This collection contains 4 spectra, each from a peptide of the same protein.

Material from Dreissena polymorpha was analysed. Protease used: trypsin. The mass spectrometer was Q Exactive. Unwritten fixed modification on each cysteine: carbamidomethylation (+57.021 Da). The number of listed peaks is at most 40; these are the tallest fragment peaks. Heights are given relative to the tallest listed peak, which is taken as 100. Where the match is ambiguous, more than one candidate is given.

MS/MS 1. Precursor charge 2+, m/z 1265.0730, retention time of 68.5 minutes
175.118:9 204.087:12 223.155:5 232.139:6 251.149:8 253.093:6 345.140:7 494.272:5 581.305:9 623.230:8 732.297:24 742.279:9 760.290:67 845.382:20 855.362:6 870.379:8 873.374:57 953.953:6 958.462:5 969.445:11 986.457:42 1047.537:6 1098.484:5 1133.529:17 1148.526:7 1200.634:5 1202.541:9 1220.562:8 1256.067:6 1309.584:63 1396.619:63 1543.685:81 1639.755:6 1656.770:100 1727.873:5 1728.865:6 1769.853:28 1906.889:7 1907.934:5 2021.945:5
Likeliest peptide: TDQYDHIIFSPNEVCESYVGR
Chance of being right: 99%
Fragment assignments: 175.118 -> y1+, 232.139 -> y2+, 494.272 -> y4+, 581.305 -> y5+, 870.379 -> y7+, 969.445 -> y8+, 1098.484 -> y9+, 1309.584 -> y11+, 1396.619 -> y12+, 1543.685 -> y13+, 1656.770 -> y14+, 1769.853 -> y15+, 1906.889 -> y16+, 953.953 -> y16++, 2021.945 -> y17+, 345.140 -> b3+, 623.230 -> b5+, 760.290 -> b6+, 873.374 -> b7+, 986.457 -> b8+, 1133.529 -> b9+, 1220.562 -> b10+, 1639.755 -> y14-NH3+, 1148.526 -> y19-NH3++, 742.279 -> b6-H2O+, 855.362 -> b7-H2O+, 1202.541 -> b10-H2O+, 732.297 -> a6+, 845.382 -> a7+, 958.462 -> a8+, 1256.067 -> prec-H2O++, 223.155 -> internal HI-CO, 251.149 -> internal HI, 253.093 -> internal DH

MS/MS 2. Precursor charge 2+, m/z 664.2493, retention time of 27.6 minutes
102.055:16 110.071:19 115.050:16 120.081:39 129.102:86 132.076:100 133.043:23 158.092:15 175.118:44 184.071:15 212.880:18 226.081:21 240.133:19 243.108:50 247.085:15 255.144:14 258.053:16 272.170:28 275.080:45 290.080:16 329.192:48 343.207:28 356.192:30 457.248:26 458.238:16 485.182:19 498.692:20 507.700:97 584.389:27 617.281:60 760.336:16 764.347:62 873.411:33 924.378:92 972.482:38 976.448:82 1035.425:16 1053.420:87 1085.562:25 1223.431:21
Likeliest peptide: NCECFCQGPR
Chance of being right: 90%
Fragment assignments: 175.118 -> y1+, 272.170 -> y2+, 329.192 -> y3+, 457.248 -> y4+, 617.281 -> y5+, 764.347 -> y6+, 924.378 -> y7+, 1053.420 -> y8+, 275.080 -> b2+, 158.092 -> y1-NH3+, 255.144 -> y2-NH3+, 258.053 -> b2-NH3+, 247.085 -> a2+, 290.080 -> internal CE, 102.055 -> imm(E), 120.081 -> imm(F), 133.043 -> imm(C(cam))
Likely also present: NQIVIQNDNNR/2 at m/z 664.34, with 243.108 -> b2+, 356.192 -> b3+, 760.336 -> y6+, 873.411 -> y7+, 972.482 -> y8+, 1085.562 -> y9+

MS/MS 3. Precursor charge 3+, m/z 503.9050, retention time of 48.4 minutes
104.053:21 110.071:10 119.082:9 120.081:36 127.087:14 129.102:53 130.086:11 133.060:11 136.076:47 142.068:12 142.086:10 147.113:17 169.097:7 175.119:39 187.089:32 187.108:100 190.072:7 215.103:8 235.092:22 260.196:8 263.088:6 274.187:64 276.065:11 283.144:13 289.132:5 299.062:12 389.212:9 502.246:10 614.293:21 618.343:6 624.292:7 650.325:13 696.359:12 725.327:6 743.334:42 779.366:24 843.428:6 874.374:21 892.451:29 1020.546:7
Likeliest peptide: DVDCKIENFDVR
Chance of being right: 99%
Fragment assignments: 175.119 -> y1+, 274.187 -> y2+, 389.212 -> y3+, 650.325 -> y5+, 779.366 -> y6+, 892.451 -> y7+, 1020.546 -> y8+, 215.103 -> b2+, 187.108 -> a2+, 276.065 -> internal DC, 289.132 -> internal CK, 120.081 -> imm(F)

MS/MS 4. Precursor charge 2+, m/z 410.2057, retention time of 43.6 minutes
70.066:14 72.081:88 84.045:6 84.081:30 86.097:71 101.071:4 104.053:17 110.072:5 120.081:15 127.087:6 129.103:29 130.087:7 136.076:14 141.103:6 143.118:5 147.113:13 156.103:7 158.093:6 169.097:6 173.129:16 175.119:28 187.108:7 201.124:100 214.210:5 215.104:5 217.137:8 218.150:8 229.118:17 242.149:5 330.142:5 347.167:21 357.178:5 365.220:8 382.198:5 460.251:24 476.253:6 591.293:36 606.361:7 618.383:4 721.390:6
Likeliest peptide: DIMLGDR
Chance of being right: 95%
Fragment assignments: 175.119 -> y1+, 347.167 -> y3+, 460.251 -> y4+, 591.293 -> y5+, 229.118 -> b2+, 158.093 -> y1-NH3+, 330.142 -> y3-NH3+, 201.124 -> a2+, 86.097 -> imm(L/I), 104.053 -> imm(M)

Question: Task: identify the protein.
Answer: Metalloendopeptidase (DPMN_149958, A0A9D4FCS7).